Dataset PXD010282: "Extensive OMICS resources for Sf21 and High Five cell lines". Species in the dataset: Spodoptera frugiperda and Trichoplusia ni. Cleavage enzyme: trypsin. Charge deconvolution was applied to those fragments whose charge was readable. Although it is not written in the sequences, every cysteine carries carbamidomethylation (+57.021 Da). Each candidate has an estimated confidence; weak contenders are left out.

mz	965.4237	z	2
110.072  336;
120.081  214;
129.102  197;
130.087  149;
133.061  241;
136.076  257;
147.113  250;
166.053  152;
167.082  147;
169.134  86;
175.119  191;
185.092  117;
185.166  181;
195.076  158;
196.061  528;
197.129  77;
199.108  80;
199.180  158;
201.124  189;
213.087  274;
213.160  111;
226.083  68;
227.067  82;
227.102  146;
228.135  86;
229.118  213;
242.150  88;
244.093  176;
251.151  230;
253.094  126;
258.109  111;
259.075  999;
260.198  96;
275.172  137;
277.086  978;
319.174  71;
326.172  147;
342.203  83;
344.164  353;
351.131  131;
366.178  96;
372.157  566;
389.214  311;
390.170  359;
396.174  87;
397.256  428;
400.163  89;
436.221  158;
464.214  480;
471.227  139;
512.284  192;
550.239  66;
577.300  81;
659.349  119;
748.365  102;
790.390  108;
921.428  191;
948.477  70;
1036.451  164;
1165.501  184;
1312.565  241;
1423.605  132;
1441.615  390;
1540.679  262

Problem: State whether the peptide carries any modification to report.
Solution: Modified: yes (oxidation on M2).

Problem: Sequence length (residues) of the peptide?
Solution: 15 residues.

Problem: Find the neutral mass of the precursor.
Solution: 1928.833 Da. Working: subtract the proton mass 1.00728 from the m/z, then multiply by 2.

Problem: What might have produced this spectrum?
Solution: EM(ox)IVEFEDMMFDHLK
Conf.: very high, 99%

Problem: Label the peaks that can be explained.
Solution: 259.075 is b2-H2O, 277.086 is b2, 372.157 is b3-H2O, 397.256 is y3, 1441.615 is y11, 390.170 is b3, 110.072 is immonium H, 213.087 is b2-CH4SO, 1540.679 is y12, 147.113 is y1, 1312.565 is y10, 251.151 is int. HL, 120.081 is immonium F, 229.118 is int. VE, 129.102 is y1-H2O, 512.284 is y4, 921.428 is y7, 201.124 is int. VE-CO, 1165.501 is y9, 185.166 is int. IV-CO, 1036.451 is y8, 130.087 is y1-NH3, 326.172 is b3-CH4SO, 471.227 is b4-H2O, 1423.605 is y11-H2O, 253.094 is int. DH, 659.349 is y5, 213.160 is int. IV, 790.390 is y6, 260.198 is y2, 366.178 is int. DHL, 400.163 is int. FDH, 342.203 is int. IVE

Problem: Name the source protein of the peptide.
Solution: Protein argonaute-2 isoform X1 (LOC118265413, A0A9R0F667, Spodoptera frugiperda), residues 900 to 914; it is shared, with other genes numbering 4.

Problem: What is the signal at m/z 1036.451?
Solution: The m/z 1036.451 peak is y8, meaning the last 8 residues (DMMFDHLK), charge 1+.